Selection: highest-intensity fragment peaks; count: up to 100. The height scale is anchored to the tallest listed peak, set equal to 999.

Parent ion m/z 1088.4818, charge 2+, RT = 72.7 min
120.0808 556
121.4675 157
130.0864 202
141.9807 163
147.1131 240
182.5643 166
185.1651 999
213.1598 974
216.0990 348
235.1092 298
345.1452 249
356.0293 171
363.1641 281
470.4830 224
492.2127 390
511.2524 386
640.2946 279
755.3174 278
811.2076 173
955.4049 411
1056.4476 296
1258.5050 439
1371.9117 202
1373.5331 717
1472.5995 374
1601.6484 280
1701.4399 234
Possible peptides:
  IVFSQEVDSDTAEDESNYK [confident]
Elemental formula: C92H138N22O39
Monoisotopic mass: 2174.9492 Da
Precursor error: -0.0 ppm
Bond coverage: 11 of 18
Measured neutral mass: 2174.949 Da
Residues whose order the peaks leave open: I1-V2, F3-Q5, S9-D10, A12-E13, S16-Y18
Fragment assignments: 185.17 -> a_2 | 213.16 -> b_2 | 1373.53 -> y_12 | 120.08 -> imm F | 1258.51 -> y_11 | 955.40 -> y_8 | 492.21 -> int(FSQE) | 511.25 -> y_4 | 1472.60 -> y_13 | 216.10 -> int(SQ) | 235.11 -> int(FS) | 1056.45 -> y_9 | 363.16 -> int(FSQ) | 1601.65 -> y_14 | 640.29 -> y_5 | 755.32 -> y_6 | 147.11 -> y_1 | 130.09 -> y_1-NH3

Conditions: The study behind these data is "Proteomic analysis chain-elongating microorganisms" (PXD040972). Experimental condition: organism: Clostridium kluyveri-dominated enrichment culture; material: cell pellet; medium: mineral medium. The digestion used trypsin. The mass spectrometer used was Q Exactive, with HCD as the fragmentation method.